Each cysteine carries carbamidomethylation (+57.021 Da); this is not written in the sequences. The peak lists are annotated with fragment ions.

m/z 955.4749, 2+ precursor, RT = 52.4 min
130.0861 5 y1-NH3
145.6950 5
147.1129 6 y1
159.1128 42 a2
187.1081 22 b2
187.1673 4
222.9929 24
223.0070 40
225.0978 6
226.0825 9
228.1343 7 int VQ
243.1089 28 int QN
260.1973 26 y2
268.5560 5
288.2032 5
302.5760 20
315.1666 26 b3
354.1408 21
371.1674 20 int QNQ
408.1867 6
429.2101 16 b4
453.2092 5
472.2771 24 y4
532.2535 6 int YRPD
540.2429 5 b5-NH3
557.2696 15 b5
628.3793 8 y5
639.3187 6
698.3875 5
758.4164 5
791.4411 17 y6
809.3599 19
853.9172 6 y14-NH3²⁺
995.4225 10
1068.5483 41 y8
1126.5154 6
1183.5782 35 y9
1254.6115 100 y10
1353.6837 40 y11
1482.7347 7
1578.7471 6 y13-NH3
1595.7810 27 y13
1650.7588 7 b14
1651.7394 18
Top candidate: SVQNQVADNYYRPDLK
ID confidence: 0.99
Error: +1.2 ppm
Intensity explained: 70%
Protein: 60S ribosomal protein L28-2 (KK1_013763, A0A151SU68)
Species: Cajanus cajan
Precursor neutral mass: 1908.935 Da
Residues whose order the peaks leave open: S1-V2, N9-Y10, P13-D14

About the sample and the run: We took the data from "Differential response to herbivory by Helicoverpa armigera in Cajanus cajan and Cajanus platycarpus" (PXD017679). The material is from Cajanus cajan. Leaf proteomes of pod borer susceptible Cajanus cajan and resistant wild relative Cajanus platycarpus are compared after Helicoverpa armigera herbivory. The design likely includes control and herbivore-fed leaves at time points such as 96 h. Conditions of this sample: material: leaf. Digestion: trypsin. Acquisition instrument: Q Exactive HF.